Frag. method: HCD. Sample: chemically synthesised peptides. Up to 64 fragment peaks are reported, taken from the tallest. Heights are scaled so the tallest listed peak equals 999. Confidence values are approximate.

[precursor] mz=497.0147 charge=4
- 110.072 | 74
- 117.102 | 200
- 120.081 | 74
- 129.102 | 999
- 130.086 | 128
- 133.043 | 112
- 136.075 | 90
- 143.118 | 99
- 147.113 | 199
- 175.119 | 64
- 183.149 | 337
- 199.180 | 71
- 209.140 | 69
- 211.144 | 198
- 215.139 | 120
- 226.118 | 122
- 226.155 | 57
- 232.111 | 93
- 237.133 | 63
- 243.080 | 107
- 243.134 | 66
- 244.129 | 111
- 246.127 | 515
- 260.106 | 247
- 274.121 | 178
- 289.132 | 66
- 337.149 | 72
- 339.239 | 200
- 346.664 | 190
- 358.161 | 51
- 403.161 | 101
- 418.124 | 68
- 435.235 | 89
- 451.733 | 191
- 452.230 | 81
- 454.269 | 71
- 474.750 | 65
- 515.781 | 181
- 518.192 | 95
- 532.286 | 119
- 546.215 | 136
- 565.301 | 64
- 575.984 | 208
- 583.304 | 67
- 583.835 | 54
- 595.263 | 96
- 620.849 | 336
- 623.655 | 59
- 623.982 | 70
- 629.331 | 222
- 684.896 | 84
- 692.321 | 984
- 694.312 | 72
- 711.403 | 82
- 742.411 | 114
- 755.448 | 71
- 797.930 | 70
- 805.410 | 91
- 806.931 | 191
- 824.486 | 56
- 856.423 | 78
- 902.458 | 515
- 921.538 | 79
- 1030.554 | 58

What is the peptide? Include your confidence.
VC[+57.0215]LEDKPIKPLPC[+57.0215]C[+57.0215]KK (0.99)

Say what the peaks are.
129.102: y1-H2O
130.086: y1-NH3
133.043: imm C(cam)
147.113: y1
183.149: int PI-CO
211.144: int PI
215.139: int LE-CO
226.155: int KP
232.111: a2
243.134: int LE
244.129: int DK
246.127: int C[+57.0215]L-CO
260.106: b2
274.121: int C[+57.0215]L
289.132: int C[+57.0215]K
339.239: int KPI
346.664: y5++
358.161: int LED
418.124: int PC[+57.0215]C[+57.0215]
435.235: y3
451.733: y7++
454.269: int DKPI
515.781: y8++
518.192: int C[+57.0215]LED
546.215: int PC[+57.0215]C[+57.0215]K
575.984: y14+++
595.263: y4
620.849: y10++
629.331: y15+++
684.896: y11++
692.321: y5
742.411: y12++
797.930: y13-H2O++
805.410: y6
806.931: y13++
902.458: y7
1030.554: y8

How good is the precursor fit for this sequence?
The error is -0.6 ppm, given a calculated m/z of 497.0150.

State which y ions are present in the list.
y1, y3, y4, y5, y6, y7, y8, y10, y11, y12, y13, y14 and y15.

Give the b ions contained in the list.
b2.

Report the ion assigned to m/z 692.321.
Identity of m/z 692.321: y5 - the last 5 residues (PCCKK), charge 1+.